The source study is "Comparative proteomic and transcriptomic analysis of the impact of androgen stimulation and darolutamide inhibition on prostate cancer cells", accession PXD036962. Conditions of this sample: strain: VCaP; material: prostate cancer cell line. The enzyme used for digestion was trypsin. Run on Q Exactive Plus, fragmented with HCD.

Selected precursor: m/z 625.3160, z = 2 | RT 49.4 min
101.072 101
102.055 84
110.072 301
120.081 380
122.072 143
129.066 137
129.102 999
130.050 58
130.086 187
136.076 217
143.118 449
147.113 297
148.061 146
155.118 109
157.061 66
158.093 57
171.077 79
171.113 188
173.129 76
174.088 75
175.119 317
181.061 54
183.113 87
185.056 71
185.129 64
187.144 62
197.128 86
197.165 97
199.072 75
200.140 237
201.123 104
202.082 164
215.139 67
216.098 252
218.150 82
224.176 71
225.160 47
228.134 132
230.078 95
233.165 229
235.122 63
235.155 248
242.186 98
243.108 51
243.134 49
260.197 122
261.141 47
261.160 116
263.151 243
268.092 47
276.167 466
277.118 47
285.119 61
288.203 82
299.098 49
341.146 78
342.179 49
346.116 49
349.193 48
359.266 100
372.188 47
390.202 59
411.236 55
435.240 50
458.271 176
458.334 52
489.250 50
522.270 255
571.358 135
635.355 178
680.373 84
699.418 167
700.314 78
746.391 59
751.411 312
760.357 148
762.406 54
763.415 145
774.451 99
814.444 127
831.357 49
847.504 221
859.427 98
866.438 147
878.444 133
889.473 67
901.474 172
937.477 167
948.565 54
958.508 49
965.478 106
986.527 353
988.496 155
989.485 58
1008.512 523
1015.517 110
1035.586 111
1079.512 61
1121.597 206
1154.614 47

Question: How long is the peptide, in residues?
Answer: 11 residues.

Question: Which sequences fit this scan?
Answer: GLNSDQLSM[Oxidation]LR
Estimated confidence: very strong

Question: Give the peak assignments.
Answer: imm(Q) (101.072), a2 (143.118), y1-NH3 (158.093), b2 (171.113), y1 (175.119), y2 (288.203), b4 (372.188), y3 (435.240), y4-CH4SO (458.271), y4 (522.270), y5-CH4SO (571.358), y5 (635.355), y6-CH4SO (699.418), y6-NH3 (746.391), y6 (763.415), y7-CH4SO (814.444), y7 (878.444), y8-CH4SO (901.474), y8 (965.478), y9-CH4SO (1015.517), y9 (1079.512)

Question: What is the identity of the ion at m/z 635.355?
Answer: m/z 635.355: y5, the last 5 residues (LSMLR), charge 1+.